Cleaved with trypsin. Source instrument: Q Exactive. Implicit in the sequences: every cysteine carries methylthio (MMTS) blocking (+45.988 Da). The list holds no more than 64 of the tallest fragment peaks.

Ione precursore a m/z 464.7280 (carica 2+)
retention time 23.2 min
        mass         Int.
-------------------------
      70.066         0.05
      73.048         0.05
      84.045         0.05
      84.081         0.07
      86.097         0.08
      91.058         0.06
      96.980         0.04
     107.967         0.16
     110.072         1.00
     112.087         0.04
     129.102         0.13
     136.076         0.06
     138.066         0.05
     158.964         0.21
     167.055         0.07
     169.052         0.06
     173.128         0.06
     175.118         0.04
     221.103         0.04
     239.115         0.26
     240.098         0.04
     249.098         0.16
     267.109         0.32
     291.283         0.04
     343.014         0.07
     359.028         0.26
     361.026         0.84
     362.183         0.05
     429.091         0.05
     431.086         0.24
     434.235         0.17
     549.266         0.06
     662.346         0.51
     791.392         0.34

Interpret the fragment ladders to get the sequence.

Neutral precursor mass: 927.441 Da, from m/z 464.7280 at charge 2+.

Here is the y series, read from the C-terminus and starting from water plus a proton (19.018):
y1 175.118: +156.100 = R
y? 434.235: +259.117 = possibly K + M, or M + Q
y? 549.266: +115.031 = D
y? 662.346: +113.080 = L/I
y? 791.392: +129.046 = E
Taking the last y ion from MH+ leaves 137.06 = H

Reading, N- to C-terminus: HELD[259.117]R (unresolved stretches are given as masses). Mass does not tell L from I, so L stands for either.

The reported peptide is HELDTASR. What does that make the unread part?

259.117: TAS, 259.117 by calculation
Calculated mass 927.441 Da; observed 927.441 Da.

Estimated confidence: almost certain
Identified fragments:
84.05 immonium E-H2O
86.10 immonium L/I
110.07 immonium H
112.09 immonium R-NH3
175.12 y1
239.12 a2
249.10 b2-H2O
267.11 b2
362.18 b3-H2O
434.24 y4
549.27 y5
662.35 y6
791.39 y7